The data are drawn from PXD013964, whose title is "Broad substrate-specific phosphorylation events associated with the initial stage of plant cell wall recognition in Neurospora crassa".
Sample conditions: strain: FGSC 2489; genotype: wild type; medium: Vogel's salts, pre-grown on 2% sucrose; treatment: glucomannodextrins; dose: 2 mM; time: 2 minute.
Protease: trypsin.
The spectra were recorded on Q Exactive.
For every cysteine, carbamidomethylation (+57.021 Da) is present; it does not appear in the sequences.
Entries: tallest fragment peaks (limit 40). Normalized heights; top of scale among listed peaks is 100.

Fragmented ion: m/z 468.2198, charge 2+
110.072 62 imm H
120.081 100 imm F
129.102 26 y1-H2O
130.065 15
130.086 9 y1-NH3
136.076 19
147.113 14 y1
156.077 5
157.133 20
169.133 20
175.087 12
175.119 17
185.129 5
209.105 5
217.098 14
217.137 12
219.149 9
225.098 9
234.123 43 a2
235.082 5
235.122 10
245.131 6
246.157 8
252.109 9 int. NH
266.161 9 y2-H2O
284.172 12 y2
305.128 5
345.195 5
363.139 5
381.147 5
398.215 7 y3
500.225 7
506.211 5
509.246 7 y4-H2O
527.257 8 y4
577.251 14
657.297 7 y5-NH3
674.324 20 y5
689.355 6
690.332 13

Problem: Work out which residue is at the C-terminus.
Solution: Lysine, K.

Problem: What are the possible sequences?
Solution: NFFENHK
Match probability: 99%

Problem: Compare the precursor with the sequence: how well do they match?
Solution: The theoretical value, m/z 468.2221, yields a relative error of -5.0 ppm.

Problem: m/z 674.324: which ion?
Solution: m/z 674.324: y5, the last 5 residues (FENHK), charge 1+.

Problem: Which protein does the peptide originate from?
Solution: Vacuolar protein sorting-associated protein 1 (NCU04100, Q7S7H9), residues 289 to 295.